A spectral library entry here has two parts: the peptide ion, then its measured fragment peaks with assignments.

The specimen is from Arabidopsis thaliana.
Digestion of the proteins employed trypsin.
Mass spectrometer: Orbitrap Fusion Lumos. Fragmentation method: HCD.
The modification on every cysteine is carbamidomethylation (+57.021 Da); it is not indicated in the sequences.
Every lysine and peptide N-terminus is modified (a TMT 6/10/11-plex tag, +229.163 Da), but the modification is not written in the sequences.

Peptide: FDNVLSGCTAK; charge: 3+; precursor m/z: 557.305
• (120.081,6) [imm(F)]
• (133.043,11) [imm(C(cam))]
• (136.076,17)
• (162.088,4)
• (165.055,11)
• (169.134,8)
• (175.119,20)
• (178.307,28)
• (178.317,12)
• (182.081,18)
• (197.128,6)
• (230.170,15) [whole tag]
• (253.118,5)
• (265.679,5) [y_3-18^2]
• (286.684,5)
• (300.190,11) [internal-VLS]
• (343.695,7)
• (353.192,4)
• (372.217,4)
• (376.276,38) [y_1]
• (388.240,8)
• (431.282,7)
• (447.313,47) [y_2]
• (459.277,76)
• (490.262,22)
• (492.265,13) [b_2]
• (527.797,68)
• (544.366,9)
• (548.361,44) [y_3]
• (571.360,4)
• (572.361,61)
• (578.314,4) [a_3]
• (587.332,4)
• (589.332,8)
• (589.389,6)
• (599.371,9)
• (601.331,40)
• (606.309,77) [b_3]
• (652.853,4)
• (656.393,5)
• (666.851,19)
• (672.424,8)
• (677.382,26) [a_4]
• (686.384,98)
• (696.369,5)
• (700.419,53)
• (701.361,42)
• (705.377,100) [b_4]
• (708.391,10) [y_4]
• (710.368,16)
• (743.425,12)
• (765.413,15) [y_5]
• (790.466,5) [a_5]
• (801.412,7)
• (818.462,24) [b_5]
• (852.445,29) [y_6]
• (858.431,33)
• (905.493,6) [b_6]
• (944.503,4) [b_7-18]
• (962.516,6) [b_7]
• (971.516,14)
• (985.554,7)
• (1054.586,4)
• (1201.650,4)
Posterior probability: 99%